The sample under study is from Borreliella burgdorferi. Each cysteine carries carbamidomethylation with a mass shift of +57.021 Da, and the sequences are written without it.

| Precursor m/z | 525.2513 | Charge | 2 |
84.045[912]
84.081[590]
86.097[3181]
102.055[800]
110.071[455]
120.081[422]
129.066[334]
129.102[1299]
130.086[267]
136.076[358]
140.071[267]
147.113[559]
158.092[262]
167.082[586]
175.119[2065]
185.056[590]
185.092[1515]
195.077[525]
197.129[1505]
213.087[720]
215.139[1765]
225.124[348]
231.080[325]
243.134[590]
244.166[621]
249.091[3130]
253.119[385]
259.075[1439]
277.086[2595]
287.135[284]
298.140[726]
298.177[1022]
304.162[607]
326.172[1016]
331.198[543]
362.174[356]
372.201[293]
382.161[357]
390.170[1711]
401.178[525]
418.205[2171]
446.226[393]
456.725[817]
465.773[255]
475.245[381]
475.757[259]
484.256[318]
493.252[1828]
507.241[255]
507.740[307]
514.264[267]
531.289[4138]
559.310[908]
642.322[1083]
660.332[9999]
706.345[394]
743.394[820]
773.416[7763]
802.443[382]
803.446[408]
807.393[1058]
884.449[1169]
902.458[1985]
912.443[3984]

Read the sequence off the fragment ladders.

Precursor record: m/z 525.2513 | charge 2+ | neutral mass 1048.488 Da.

y ladder, starting at 19.018 for water plus a proton, read from the C-terminus:
y1 175.119: +156.101 = R
y2 304.162: +129.043 = E
y3 418.205: +114.043 = N
y4 531.289: +113.084 = L/I
y5 660.332: +129.043 = E
y6 773.416: +113.084 = L/I
y7 902.458: +129.042 = E
Gap between the last y ion and the whole peptide (MH+): 147.04 = M(+15.99)

b ladder, read from the N-terminal end, beginning with a proton (1.007):
b2 277.086: +276.079 = a gap that could be E + M(+15.99)
b3 390.170: +113.084 = L/I

The peptide that matches is M[Oxidation]EIELNER, with a calculated mass of 1048.486 Da. The mass differences alone cannot distinguish L from I.

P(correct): 99%
Explained peaks: 84.045 immonium E-H2O | 86.097 immonium L/I | 102.055 immonium E | 158.092 y1-NH3 | 175.119 y1 | 213.087 b2-CH4SO | 215.139 EI-CO internal | 225.124 EI-H2O internal | 243.134 EI internal | 249.091 a2 | 259.075 b2-H2O | 277.086 b2 | 287.135 y2-NH3 | 304.162 y2 | 326.172 b3-CH4SO | 362.174 a3 | 390.170 b3 | 401.178 y3-NH3 | 418.205 y3 | 493.252 precursor-CH4SO²⁺ | 514.264 y4-NH3 | 531.289 y4 | 642.322 y5-H2O | 660.332 y5 | 773.416 y6 | 884.449 y7-H2O | 902.458 y7